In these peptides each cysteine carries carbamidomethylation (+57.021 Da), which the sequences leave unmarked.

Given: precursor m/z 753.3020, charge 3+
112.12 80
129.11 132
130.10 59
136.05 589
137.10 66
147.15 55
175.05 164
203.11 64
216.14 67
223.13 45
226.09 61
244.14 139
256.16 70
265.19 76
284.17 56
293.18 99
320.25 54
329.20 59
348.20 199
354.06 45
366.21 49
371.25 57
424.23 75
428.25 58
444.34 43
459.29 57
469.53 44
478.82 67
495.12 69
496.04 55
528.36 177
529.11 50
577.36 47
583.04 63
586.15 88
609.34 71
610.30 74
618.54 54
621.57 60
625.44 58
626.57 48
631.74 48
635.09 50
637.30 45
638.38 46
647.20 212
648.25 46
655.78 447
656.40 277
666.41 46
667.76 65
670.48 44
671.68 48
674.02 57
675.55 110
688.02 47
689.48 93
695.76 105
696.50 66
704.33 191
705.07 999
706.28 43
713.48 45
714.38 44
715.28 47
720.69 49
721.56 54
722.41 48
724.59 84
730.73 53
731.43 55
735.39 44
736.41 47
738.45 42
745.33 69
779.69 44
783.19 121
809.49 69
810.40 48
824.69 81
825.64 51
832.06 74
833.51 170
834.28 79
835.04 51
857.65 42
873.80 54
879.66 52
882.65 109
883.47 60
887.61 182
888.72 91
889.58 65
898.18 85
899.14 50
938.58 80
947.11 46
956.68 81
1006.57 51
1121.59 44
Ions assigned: 147.15 is y1 +K | 284.17 is y2 +H | 371.25 is y3 +S | 609.34 is y5 +TH | 738.45 is y6 +E | 809.49 is y7 +A | 667.76 is y11²⁺ | 724.59 is y12²⁺ +L | 882.65 is y15²⁺ +TSQ | 203.11 is b2 +DS | 366.21 is b3 +Y | 495.12 is b4 +E | 705.07 is b18³⁺ | 129.11 is y1-H2O | 1121.59 is y10-H3PO4 | 675.55 is y12-H3PO4²⁺ | 833.51 is y15-H3PO4²⁺ | 898.18 is y16-H3PO4²⁺ | 348.20 is b3-H2O | 175.05 is a2 | 783.19 is y14-H3PO4²⁺ or a7 | 136.05 is immonium Y
Proposed sequence: DSYETSQLDDQS(+79.97)AETHSHK
Estimated probability: 0.95
PTMs: phosphorylation on S12 | Elemental formula: C88H133N26O42P | Mass error: +1.5 ppm | Share of listed intensity explained: 37% | Bond coverage: 11 of 18 | Source protein: Osteopontin (SPP1, P10451) | Protein positions: 223-241

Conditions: Species of origin: Homo sapiens. The sample: material: fresh frozen brain tissue; clinical group: normal brain. Mass spectrometer: Orbitrap Fusion Lumos. Fragment m/z values are accurate only to about 0.5.